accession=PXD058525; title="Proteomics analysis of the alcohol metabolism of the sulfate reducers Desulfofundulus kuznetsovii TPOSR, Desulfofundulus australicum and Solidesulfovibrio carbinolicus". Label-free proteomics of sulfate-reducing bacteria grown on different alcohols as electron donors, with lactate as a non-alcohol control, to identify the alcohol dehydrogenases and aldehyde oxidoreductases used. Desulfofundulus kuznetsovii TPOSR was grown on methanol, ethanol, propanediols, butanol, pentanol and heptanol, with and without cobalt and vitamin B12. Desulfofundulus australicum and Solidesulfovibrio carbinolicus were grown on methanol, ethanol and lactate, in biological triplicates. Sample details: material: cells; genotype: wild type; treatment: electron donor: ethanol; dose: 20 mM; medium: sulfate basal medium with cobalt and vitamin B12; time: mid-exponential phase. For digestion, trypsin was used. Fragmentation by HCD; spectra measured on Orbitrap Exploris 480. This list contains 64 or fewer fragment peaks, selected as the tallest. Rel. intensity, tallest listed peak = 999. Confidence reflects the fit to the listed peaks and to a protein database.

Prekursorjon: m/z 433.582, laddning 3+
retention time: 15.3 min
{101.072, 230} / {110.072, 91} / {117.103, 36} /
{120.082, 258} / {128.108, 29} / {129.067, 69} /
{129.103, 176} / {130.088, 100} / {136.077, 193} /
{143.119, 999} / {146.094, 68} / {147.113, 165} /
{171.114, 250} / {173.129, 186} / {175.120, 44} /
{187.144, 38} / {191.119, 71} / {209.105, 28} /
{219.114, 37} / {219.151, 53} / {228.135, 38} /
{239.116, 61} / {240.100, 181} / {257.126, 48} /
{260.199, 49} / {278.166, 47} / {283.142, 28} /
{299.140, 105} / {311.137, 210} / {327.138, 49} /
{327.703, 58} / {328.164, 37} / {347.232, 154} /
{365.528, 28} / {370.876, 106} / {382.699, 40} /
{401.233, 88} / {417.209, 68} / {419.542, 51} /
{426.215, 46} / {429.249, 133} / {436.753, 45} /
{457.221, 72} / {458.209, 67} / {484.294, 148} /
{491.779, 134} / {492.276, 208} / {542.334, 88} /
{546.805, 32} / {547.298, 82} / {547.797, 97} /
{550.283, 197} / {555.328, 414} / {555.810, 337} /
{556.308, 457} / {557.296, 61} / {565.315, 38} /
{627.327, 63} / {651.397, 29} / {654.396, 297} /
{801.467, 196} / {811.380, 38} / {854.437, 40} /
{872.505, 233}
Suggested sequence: AVQQAFVAHSLK (0.99)
PTMs: none
Elemental formula: C59H95N17O16
From protein: Phosphate-specific transport system accessory protein PhoU (phoU, A0A4P6HNI4)
Neutral mass: 1297.724 Da
Annotation:
immonium Q	101.072
immonium H	110.072
immonium F	120.082
y1-H2O	129.103
y1-NH3	130.088
a2	143.119
y1	147.113
b2	171.114
internal-AF-CO	191.119
internal-AH	209.105
internal-AF	219.114
internal-VQ	228.135
internal-QQ	257.126
y2	260.199
y5²⁺	278.166
y6²⁺	327.703
internal-QQA	328.164
y3	347.232
y7²⁺	401.233
y8²⁺	436.753
y4	484.294
y9-H2O²⁺	491.779
y9-NH3²⁺	492.276
y5	555.328
y10-H2O²⁺	555.810
y10-NH3²⁺	556.308
b6-H2O	627.327
y6	654.396
y7	801.467
y8	872.505